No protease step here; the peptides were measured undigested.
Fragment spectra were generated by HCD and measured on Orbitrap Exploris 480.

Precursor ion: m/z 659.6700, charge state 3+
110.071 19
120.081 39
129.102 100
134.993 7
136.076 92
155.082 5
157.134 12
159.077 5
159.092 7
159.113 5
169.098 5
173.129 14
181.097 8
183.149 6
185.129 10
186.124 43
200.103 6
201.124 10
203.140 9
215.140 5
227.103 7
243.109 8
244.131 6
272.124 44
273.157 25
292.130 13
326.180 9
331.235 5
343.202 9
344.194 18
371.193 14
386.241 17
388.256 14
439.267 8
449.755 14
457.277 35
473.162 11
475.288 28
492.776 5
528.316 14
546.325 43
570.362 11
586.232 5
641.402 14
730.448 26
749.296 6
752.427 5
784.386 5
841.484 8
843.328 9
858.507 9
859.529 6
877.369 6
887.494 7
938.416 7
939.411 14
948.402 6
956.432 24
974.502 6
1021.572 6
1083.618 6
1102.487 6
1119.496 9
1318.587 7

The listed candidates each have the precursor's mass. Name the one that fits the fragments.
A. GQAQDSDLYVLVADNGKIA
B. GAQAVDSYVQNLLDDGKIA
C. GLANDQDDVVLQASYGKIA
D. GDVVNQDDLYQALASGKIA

Answer: D (GDVVNQDDLYQALASGKIA).

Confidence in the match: very strong
Ion assignments: 136.076 imm. Y, 159.077 internal AS, 185.129 y2-H2O, 186.124 internal GK, 200.103 internal QA, 203.140 y2, 243.109 internal NQ, 244.131 a3, 272.124 b3, 273.157 internal SGK, 292.130 internal YQ, 331.235 y3, 344.194 internal ASGK, 371.193 b4, 386.241 internal SGKI, 388.256 y4, 457.277 y5-H2O, 473.162 internal NQDD, 475.288 y5, 528.316 y6-H2O, 546.325 y6, 641.402 y7-H2O, 730.448 y8, 841.484 y9-NH3, 858.507 y9, 938.416 b9-H2O, 939.411 b9-NH3, 956.432 b9, 1021.572 y10, 1119.496 b10, 1318.587 b12